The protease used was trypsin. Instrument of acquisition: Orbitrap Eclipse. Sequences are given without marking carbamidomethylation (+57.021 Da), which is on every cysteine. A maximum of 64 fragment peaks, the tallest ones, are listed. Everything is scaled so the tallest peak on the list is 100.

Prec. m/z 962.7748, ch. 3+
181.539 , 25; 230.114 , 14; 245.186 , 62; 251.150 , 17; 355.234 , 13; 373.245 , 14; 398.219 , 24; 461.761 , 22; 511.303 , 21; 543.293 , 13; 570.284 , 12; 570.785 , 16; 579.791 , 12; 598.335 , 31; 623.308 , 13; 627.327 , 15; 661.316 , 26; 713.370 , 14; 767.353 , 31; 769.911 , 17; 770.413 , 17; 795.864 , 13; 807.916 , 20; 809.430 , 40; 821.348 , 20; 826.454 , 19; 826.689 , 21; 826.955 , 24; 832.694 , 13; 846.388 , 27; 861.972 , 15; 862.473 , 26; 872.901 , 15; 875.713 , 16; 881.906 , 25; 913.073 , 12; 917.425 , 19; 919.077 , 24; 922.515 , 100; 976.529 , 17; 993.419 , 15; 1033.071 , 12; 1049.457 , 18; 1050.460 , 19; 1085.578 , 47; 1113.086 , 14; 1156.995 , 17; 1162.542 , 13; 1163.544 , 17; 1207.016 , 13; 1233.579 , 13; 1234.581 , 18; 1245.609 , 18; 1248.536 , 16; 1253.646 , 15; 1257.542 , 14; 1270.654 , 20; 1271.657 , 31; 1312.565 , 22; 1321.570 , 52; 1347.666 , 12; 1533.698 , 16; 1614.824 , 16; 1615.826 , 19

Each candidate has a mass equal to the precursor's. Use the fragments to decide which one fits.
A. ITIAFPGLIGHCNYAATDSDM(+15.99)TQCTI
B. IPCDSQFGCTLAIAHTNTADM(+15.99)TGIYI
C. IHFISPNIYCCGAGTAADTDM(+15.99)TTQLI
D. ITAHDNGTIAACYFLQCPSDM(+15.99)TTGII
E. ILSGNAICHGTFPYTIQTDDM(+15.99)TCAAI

C, that is, IHFISPNIYCCGAGTAADTDM(+15.99)TTQLI. Number of matched b and y ions: 0 for A, 0 for B, 22 for C, 2 for D and 0 for E.

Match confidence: very high, 99%
Peak annotations: 230.114 int TQ, 245.186 y2, 251.150 b2, 355.234 y3-H2O, 373.245 y3, 398.219 b3, 461.761 b8^2, 511.303 b4, 543.293 b9^2, 598.335 b5, 623.308 b10^2, 767.353 b13^2, 795.864 b14^2, 809.430 b7, 846.388 b15^2, 872.901 b16-H2O^2, 881.906 b16^2, 917.425 b17^2, 922.515 b8, 1085.578 b9, 1207.016 b22^2, 1245.609 b10, 1248.536 b23-H2O^2, 1257.542 b23^2, 1312.565 b24-H2O^2, 1321.570 b24^2, 1533.698 b13